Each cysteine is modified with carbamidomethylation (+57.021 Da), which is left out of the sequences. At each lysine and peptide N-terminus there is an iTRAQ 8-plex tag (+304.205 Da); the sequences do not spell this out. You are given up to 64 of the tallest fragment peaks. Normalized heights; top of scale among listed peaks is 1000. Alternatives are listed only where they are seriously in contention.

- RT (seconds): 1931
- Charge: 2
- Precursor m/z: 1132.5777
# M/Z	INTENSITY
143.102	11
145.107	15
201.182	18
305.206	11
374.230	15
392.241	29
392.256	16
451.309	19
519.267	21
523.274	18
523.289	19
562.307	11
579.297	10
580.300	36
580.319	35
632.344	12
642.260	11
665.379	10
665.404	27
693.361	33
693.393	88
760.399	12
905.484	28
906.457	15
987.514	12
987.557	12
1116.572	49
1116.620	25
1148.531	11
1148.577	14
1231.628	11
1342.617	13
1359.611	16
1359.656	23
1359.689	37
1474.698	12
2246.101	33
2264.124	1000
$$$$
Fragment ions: 519.27 = y4, 632.34 = y5, 760.40 = y6, 987.56 = y9, 1116.57 = y10, 1231.63 = y11, 1359.66 = y12, 1474.70 = y13, 392.24 = b1, 523.29 = b2, 580.30 = b3, 693.39 = b4, 905.48 = b6, 1148.58 = b8, 1342.62 = y12-17, 562.31 = b3-18, 2264.12 = precursor
First choice: SMGLPDQDEGAVQLAWSR
P(correct): 99%
Other possibilities: nothing close
Chemical formula: C90[13C]7H154N27[15N]O32S | Precursor mass error: +8.8 ppm | Backbone bonds with an ion: 12 of 17 | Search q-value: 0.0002

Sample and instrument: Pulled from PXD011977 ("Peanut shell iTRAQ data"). Source species: Arachis hypogaea. Proteomic identification and quantitation of peanut shells under different treatment conditions. Samples were iTRAQ-labelled, pooled into two multiplexed sets, and each set was separated into high-pH reversed-phase fractions analysed by LC-MS/MS. Conditions of this sample: run type: fraction series; material: shell; extract: high-pH reversed-phase peptide fraction; itraq channels: mixed treatment conditions. Proteolysis: trypsin. Instrument | TripleTOF 5600.